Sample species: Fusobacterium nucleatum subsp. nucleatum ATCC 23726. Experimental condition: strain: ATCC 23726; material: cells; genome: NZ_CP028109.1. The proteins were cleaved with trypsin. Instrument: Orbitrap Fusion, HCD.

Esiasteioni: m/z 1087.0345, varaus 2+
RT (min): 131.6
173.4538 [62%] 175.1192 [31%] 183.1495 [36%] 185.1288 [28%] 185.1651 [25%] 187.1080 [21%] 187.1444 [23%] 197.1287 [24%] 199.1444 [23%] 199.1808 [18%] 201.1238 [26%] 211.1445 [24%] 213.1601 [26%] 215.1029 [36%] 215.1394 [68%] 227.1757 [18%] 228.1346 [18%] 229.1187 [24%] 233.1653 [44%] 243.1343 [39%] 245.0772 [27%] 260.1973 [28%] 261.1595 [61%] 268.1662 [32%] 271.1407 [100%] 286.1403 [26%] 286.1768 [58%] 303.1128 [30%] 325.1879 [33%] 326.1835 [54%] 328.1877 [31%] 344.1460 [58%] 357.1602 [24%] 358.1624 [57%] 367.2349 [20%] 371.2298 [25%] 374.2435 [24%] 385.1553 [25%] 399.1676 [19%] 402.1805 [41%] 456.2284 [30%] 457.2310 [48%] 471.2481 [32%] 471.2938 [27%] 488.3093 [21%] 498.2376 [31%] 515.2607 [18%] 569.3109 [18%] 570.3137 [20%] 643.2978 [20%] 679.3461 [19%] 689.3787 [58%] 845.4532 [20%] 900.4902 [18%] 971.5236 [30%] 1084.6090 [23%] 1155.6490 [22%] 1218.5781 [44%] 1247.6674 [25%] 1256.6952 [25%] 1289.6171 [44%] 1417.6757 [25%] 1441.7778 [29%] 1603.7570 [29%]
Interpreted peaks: 175.1192 = y1+ +R; 689.3787 = y7+; 1218.5781 = y11+; 1289.6171 = y12+ +A; 1417.6757 = y13+ +Q; 1603.7570 = y14+ +W; 215.1029 = b2+ +VD; 344.1460 = b3+ +E; 457.2310 = b4+ +I; 570.3137 = b5+ +L; 187.1080 = a2+; 228.1346 = int. GVA; 358.1624 = int. DEI; 399.1676 = int. PWD; 471.2481 = int. DEIL; 498.2376 = int. PWDV
Top hit: VDEILWQAMPWDVMGGVAR [secure]
PTMs: none; Molecular formula: C98H149N25O27S2; Theoretical neutral mass: 2172.0496 Da; Precursor error: +2.2 ppm; Intensity explained: 28%; Taxon: Fusobacterium nucleatum; Precursor neutral mass: 2172.054 Da; Stretches of unproven order: V1-D2, M9-D12, V13-A18